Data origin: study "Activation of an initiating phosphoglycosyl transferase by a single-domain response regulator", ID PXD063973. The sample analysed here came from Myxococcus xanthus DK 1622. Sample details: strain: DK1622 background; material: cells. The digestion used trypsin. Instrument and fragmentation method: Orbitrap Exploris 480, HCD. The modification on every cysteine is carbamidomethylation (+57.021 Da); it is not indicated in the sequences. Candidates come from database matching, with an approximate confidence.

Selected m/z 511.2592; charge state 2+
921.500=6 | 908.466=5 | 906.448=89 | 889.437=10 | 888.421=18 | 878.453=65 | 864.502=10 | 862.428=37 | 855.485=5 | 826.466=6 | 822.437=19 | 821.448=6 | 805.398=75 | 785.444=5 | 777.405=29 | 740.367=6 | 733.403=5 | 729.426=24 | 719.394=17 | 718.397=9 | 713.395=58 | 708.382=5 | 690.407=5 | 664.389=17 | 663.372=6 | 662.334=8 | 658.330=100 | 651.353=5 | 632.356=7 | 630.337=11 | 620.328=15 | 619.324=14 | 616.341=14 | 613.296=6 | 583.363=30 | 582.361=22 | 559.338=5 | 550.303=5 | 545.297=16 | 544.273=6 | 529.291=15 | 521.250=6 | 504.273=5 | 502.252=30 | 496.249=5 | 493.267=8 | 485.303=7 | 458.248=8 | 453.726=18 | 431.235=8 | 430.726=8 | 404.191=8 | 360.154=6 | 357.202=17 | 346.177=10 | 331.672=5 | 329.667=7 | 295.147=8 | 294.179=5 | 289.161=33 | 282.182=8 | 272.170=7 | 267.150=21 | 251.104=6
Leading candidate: RGPFAEFTP
Estimated confidence: 0.95
Formula: C48H68N12O13
Precursor mass error: +0.9 ppm
Matched intensity: 43%
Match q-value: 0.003
Protein: GMP synthase [glutamine-hydrolyzing] (guaA, Q1D5W6)
Organism: Myxococcus xanthus
Order not fixed by the main ion series: R1-F4
Explained peaks:
329.667 b6++
346.177 y3-H2O
453.726 b8++
458.248 b4
502.252 prec-H2O++
529.291 b5
630.337 a6
658.330 b6
777.405 a7
805.398 b7
878.453 a8
906.448 b8